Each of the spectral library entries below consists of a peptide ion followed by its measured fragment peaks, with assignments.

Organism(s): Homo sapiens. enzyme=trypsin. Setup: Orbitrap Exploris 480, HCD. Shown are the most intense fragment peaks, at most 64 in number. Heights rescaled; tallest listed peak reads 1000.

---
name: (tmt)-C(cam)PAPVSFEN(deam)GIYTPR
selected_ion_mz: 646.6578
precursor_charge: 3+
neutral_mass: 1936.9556
mz_values: [110.071,120.081,136.076,159.092,169.133,171.077,173.150,175.119,207.113,230.170,248.182,255.146,266.151,272.171,279.650,301.206,343.255,349.245,376.277,377.233,390.201,450.265,464.264,472.782,485.327,489.357,505.302,536.284,558.290,617.413,620.325,637.911,638.406,653.711,654.052,659.396,670.916,691.361,706.389,726.411,728.416,746.460,754.414,776.447,787.450,804.444,821.412,823.436,841.454,867.485,900.524,901.522,902.016,902.512,903.521,917.522,938.517,944.554,950.457,1043.621,1046.653,1117.671,1118.684,1120.689]
intensity_values: [262,524,117,110,46,48,46,130,89,647,117,81,81,64,73,61,50,45,286,47,194,74,139,107,62,71,77,114,366,49,227,139,1000,50,399,70,119,191,156,57,54,72,76,46,74,181,114,113,82,63,45,46,56,70,85,115,70,101,55,44,60,46,148,79]
label: [null,"imm F","imm Y",null,null,null,null,"y1",null,"intact tag",null,"y2-NH3","internal PAP","y2",null,null,null,null,null,null,"b1",null,null,null,null,null,null,"y4","b3",null,null,null,null,null,null,null,null,null,"y6",null,null,null,"b5",null,null,null,"y7","b6-H2O","b6",null,null,null,null,null,null,null,null,null,"y8",null,null,null,null,null]
How sure: confident, 99%

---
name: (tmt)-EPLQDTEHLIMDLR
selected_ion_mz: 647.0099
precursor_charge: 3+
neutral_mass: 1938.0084
mz_values: [110.071,112.087,116.070,120.081,136.076,156.112,158.092,175.119,183.149,199.071,201.124,211.144,221.103,223.155,230.170,244.092,249.097,251.150,267.109,271.177,288.203,331.218,339.202,349.208,359.213,360.158,368.154,376.276,403.229,432.232,449.251,454.224,456.266,475.343,534.269,541.356,569.351,574.418,576.301,576.799,581.792,590.295,590.797,592.352,610.300,697.410,760.439,812.435,895.474,896.473,897.492,898.499,913.481,915.471,1014.531,1015.535,1024.520,1025.519,1026.525,1027.542,1042.525,1043.527,1128.588,1243.611]
intensity_values: [1000,24,24,122,36,37,57,220,42,26,27,24,37,78,155,34,27,70,43,87,954,61,28,23,296,31,33,130,36,35,36,31,134,104,71,53,249,32,29,71,37,123,175,32,32,89,224,199,29,38,109,112,73,26,62,89,29,40,44,37,257,316,33,42]
label: ["imm H","imm R-NH3",null,null,null,null,"y1-NH3","y1","internal PL-CO",null,null,"internal PL",null,"internal HL-CO","intact tag","internal QD","internal EH-H2O","internal HL","internal EH","y2-NH3","y2","a1","internal PLQ",null,"b1","internal IMD","internal TEH",null,"y3",null,"y7++",null,"b2",null,"y4","a3","b3",null,null,null,null,"b8++","b8++ isotope",null,null,"b4","y6","b5","b6-H2O",null,"y7","y7 isotope","b6",null,"a7",null,"b7-H2O",null,null,null,"b7","b7 isotope",null,null]
How sure: confident, 99%